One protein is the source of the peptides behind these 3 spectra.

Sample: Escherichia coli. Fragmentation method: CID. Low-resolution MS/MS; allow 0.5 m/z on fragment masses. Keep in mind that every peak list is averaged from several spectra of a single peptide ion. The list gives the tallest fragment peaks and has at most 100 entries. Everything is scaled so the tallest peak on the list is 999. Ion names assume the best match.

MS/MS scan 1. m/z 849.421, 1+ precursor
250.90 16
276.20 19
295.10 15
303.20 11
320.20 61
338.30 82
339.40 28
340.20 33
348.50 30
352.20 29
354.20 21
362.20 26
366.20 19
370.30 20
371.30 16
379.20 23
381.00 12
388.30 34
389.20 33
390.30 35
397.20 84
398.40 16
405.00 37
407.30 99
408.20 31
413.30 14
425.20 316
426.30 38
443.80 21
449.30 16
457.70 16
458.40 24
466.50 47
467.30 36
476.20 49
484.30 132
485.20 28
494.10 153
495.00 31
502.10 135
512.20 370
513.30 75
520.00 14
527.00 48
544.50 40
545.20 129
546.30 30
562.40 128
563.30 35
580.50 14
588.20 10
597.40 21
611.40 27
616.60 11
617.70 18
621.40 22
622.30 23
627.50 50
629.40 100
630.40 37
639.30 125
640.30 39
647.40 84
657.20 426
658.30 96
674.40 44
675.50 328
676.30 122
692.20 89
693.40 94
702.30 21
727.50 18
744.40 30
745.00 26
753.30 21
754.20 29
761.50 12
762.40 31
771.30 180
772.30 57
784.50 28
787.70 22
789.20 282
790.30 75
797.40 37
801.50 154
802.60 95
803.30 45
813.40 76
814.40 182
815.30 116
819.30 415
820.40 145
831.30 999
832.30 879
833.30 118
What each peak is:
338.30 → y2 +YR
562.40 → y4 +HS
512.20 → b5
657.20 → b6-H2O
397.20 → a4
484.30 → a5
647.40 → a6
407.30 → b4-H2O or y3-H2O
425.20 → y3 or b4
675.50 → y5 or b6
831.30 → precursor-H2O
513.30 → b5 iso1
563.30 → y4 iso1
658.30 → b6-H2O iso1
Possible identities:
#1 SSIHSYR - 98%

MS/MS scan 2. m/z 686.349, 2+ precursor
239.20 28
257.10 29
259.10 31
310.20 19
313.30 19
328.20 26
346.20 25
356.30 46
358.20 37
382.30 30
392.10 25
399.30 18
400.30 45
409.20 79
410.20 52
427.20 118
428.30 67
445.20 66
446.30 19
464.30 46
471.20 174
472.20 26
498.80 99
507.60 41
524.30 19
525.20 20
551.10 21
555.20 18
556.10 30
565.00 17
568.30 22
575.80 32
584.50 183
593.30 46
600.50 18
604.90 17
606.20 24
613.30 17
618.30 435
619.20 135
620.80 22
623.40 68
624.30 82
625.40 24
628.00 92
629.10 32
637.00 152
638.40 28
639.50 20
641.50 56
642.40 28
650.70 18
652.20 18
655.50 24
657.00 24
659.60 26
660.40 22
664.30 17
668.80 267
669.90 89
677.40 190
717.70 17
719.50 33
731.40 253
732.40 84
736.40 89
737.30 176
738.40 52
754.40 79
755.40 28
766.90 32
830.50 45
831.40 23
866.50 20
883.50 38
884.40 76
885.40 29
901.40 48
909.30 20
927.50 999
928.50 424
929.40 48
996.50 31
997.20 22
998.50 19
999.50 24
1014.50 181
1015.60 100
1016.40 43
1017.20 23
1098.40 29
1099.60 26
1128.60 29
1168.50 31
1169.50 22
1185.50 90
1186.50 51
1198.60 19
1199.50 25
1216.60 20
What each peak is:
257.10 → y2 +TH
356.30 → y3 +V
471.20 → y4 +D
618.30 → y5 +F
731.40 → y6 +I
830.50 → y7 +V
927.50 → y8 +P
1014.50 → y9 +S
1128.60 → y10 +N
1185.50 → y11 +G
593.30 → y11++
637.00 → y12++ +S
358.20 → b4
445.20 → b5 +S
754.40 → b8 +PVI
901.40 → b9 +F
1216.60 → b12 +DVT
239.20 → y2-H2O
996.50 → y9-H2O
498.80 → y9-H2O++
584.50 → y11-H2O++
628.00 → y12-H2O++
427.20 → b5-H2O
525.20 → b6-NH3
623.40 → b7-H2O
624.30 → b7-NH3
736.40 → b8-H2O
737.30 → b8-NH3
883.50 → b9-H2O
884.40 → b9-NH3
998.50 → b10-H2O
999.50 → b10-NH3
1198.60 → b12-H2O
1199.50 → b12-NH3
677.40 → precursor-H2O++
446.30 → b5 iso1
472.20 → y4 iso1
619.20 → y5 iso1
625.40 → b7-NH3 iso1
732.40 → y6 iso1
738.40 → b8-NH3 iso1
755.40 → b8 iso1
831.40 → y7 iso1
885.40 → b9-NH3 iso1
928.50 → y8 iso1
1015.60 → y9 iso1
1186.50 → y11 iso1
Possible identities:
#1 VSGNSPVIFDVTH - 99%

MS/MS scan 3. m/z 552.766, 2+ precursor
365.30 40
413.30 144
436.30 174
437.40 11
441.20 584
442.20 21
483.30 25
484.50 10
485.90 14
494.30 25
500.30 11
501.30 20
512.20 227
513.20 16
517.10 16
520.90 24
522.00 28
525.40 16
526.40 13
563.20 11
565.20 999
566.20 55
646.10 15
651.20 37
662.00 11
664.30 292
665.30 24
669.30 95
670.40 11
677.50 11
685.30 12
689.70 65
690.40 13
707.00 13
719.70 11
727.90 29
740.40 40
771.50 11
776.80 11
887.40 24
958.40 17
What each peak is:
365.30 → y3 +M[Oxidation]AK
436.30 → y4 +A
565.20 → y5 +E
664.30 → y6 +V
441.20 → b4
669.30 → b6 +VE
740.40 → b7 +A
887.40 → b8 +M[Oxidation]
651.20 → b6-H2O
413.30 → a4
512.20 → a5
437.40 → y4 iso1
442.20 → b4 iso1
566.20 → y5 iso1
665.30 → y6 iso1
670.40 → b6 iso1
Possible identities:
#1 Q[Gln->pyro-Glu]TDLVEAM[Oxidation]AK - 99%

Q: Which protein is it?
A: 2-dehydro-3-deoxyphosphooctonate aldolase (kdsA, P0A715).

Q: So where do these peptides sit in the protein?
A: SSIHSYR (64-70), QTDLVEAMAK (121-130), VSGNSPVIFDVTH (190-202).

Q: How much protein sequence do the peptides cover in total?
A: 11%, that is 30 of 284 residues.